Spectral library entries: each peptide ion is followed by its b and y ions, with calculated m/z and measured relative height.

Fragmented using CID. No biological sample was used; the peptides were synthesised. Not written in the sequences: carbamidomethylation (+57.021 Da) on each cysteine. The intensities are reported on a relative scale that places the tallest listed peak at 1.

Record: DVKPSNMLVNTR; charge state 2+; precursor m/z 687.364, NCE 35
215.10 (0.01) = b2
276.17 (0.01) = y2
343.20 (0.01) = b3
367.20 (0.01) = y6(2+)
386.69 (0.01) = b7(2+)
390.21 (0.02) = y3
440.25 (0.01) = b4
443.23 (0.01) = b8(2+)
467.74 (0.01) = y8(2+)
489.28 (0.03) = y4
492.76 (0.01) = b9(2+)
516.27 (0.07) = y9(2+)
527.28 (0.01) = b5
549.78 (0.01) = b10(2+)
580.32 (0.44) = y10(2+)
600.31 (0.01) = b11(2+)
602.36 (0.03) = y5
629.85 (0.47) = y11(2+)
641.33 (0.01) = b6
733.40 (0.02) = y6
772.37 (0.01) = b7
847.45 (0.02) = y7
885.45 (0.01) = b8
934.48 (0.03) = y8
984.52 (0.01) = b9
1031.53 (1.00) = y9
1098.56 (0.01) = b10
1159.63 (0.01) = y10
1199.61 (0.01) = b11

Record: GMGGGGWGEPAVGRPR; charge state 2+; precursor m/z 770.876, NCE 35
246.09 (0.01) = b3
272.17 (0.09) = y2
303.11 (0.01) = b4
360.13 (0.01) = b5
417.16 (0.01) = b6
428.27 (0.03) = y3
441.25 (0.01) = y8(2+)
469.76 (0.05) = y9(2+)
485.29 (0.05) = y4
562.80 (0.07) = y10(2+)
584.36 (0.05) = y5
591.31 (0.04) = y11(2+)
603.23 (0.05) = b7
619.82 (0.04) = y12(2+)
635.29 (0.01) = b14(2+)
648.33 (0.08) = y13(2+)
655.40 (0.04) = y6
660.26 (0.04) = b8
676.84 (0.18) = y14(2+)
742.36 (0.28) = y15(2+)
752.45 (1.00) = y7
789.30 (0.08) = b9
881.50 (0.02) = y8
886.35 (0.01) = b10
938.52 (0.08) = y9
957.39 (0.03) = b11
1056.46 (0.17) = b12
1113.48 (0.02) = b13
1124.60 (0.01) = y10
1181.62 (0.01) = y11
1238.64 (0.01) = y12
1269.58 (0.14) = b14
1295.66 (0.01) = y13
1352.68 (0.01) = y14
1366.63 (0.02) = b15

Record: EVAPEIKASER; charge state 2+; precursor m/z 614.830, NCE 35
175.12 (0.01) = y1
229.12 (0.03) = b2
300.16 (0.02) = b3
304.16 (0.01) = y2
352.21 (0.02) = y6(2+)
384.22 (0.01) = b7(2+)
391.19 (0.05) = y3
397.21 (0.01) = b4
416.73 (0.02) = y7(2+)
462.23 (0.14) = y4
463.25 (0.02) = b9(2+)
465.26 (1.00) = y8(2+)
500.77 (0.55) = y9(2+)
526.25 (0.01) = b5
550.31 (0.10) = y10(2+)
590.33 (0.17) = y5
639.33 (0.02) = b6
703.41 (0.15) = y6
767.43 (0.01) = b7
832.45 (0.04) = y7
838.47 (0.01) = b8
925.50 (0.01) = b9
929.51 (0.30) = y8
1000.54 (0.08) = y9
1054.54 (0.02) = b10
1099.61 (0.01) = y10

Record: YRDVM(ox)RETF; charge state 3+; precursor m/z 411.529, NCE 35
160.59 (0.01) = b2(2+)
166.09 (0.12) = y1
218.10 (0.01) = b3(2+)
267.13 (0.04) = y2
267.64 (0.04) = b4(2+)
276.64 (0.01) = y4(2+)
320.17 (0.01) = b2
341.15 (0.05) = b5(2+)
396.18 (0.12) = y3
399.69 (0.14) = y6(2+)
419.21 (0.03) = b6(2+)
435.20 (0.07) = b3
457.21 (0.01) = y7(2+)
483.73 (0.09) = b7(2+)
534.25 (1.00) = b8(2+)
534.27 (1.00) = b4
552.28 (0.05) = y4
681.30 (0.01) = b5
699.31 (0.03) = y5
798.38 (0.01) = y6
913.41 (0.01) = y7

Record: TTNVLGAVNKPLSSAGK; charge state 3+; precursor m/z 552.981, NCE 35
181.61 (0.01) = y4(2+)
203.10 (0.16) = b2
204.13 (0.02) = y2
225.12 (0.01) = y5(2+)
275.17 (0.01) = y3
281.66 (0.01) = y6(2+)
317.15 (0.07) = b3
362.20 (0.01) = y4
394.24 (0.01) = y8(2+)
416.21 (0.25) = b4
449.24 (0.02) = y5
451.26 (0.02) = y9(2+)
499.79 (0.01) = b10(2+)
500.79 (0.05) = y10(2+)
529.30 (0.15) = b5
536.31 (0.06) = y11(2+)
562.32 (0.01) = y6
564.82 (0.60) = y12(2+)
586.32 (0.02) = b6
621.36 (1.00) = y13(2+)
648.37 (0.01) = b13(2+)
657.36 (0.03) = b7
659.37 (0.21) = y7
670.90 (0.30) = y14(2+)
691.89 (0.01) = b14(2+)
755.91 (0.01) = b16(2+)
756.43 (0.02) = b8
778.44 (0.11) = y16(2+)
787.47 (0.01) = y8
870.47 (0.01) = b9
901.51 (0.01) = y9
998.56 (0.01) = b10
1000.58 (0.01) = y10
1071.62 (0.01) = y11
1095.62 (0.01) = b11
1128.64 (0.01) = y12
1241.72 (0.01) = y13